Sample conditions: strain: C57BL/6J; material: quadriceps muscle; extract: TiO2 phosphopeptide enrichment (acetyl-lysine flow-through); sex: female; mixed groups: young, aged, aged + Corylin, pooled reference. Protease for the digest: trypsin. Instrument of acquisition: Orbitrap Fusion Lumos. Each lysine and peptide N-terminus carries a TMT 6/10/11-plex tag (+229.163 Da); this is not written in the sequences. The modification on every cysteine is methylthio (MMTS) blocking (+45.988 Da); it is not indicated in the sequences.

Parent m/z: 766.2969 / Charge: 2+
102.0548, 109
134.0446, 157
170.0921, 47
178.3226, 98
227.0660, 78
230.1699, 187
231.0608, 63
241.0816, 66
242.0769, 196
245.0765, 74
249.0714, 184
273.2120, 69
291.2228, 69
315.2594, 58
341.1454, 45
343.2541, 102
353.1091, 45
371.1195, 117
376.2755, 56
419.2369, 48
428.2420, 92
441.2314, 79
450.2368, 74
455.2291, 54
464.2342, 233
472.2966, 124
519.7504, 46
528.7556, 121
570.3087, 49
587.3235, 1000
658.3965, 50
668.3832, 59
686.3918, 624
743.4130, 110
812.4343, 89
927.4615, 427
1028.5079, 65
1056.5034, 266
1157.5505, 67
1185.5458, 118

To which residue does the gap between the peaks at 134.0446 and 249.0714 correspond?
The gap equals 115.0268 and corresponds to aspartate (D), which has a residue mass of 115.0269.

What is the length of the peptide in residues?
It contains 11 residues.

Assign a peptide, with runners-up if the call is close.
IEDVGS[Phospho]DEEDD
Chance of being right: 99%

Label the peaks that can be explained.
102.0548: imm E, 134.0446: y1, 227.0660: int. ED-H2O, 230.1699: cleaved tag, 231.0608: y2-H2O, 245.0765: int. ED, 249.0714: y2, 315.2594: a1, 343.2541: b1, 472.2966: b2, 587.3235: b3, 658.3965: a4, 668.3832: b4-H2O, 686.3918: b4, 743.4130: b5, 812.4343: b6-H3PO4, 927.4615: b7-H3PO4, 1056.5034: b8-H3PO4, 1185.5458: b9-H3PO4

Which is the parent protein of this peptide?
Heat shock protein HSP 90-beta (Hsp90ab1, P11499), residues 250 to 260.

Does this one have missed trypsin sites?
None present.

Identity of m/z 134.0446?
m/z 134.0446 is labelled y1, which refers to the last residue (D), charge 1+.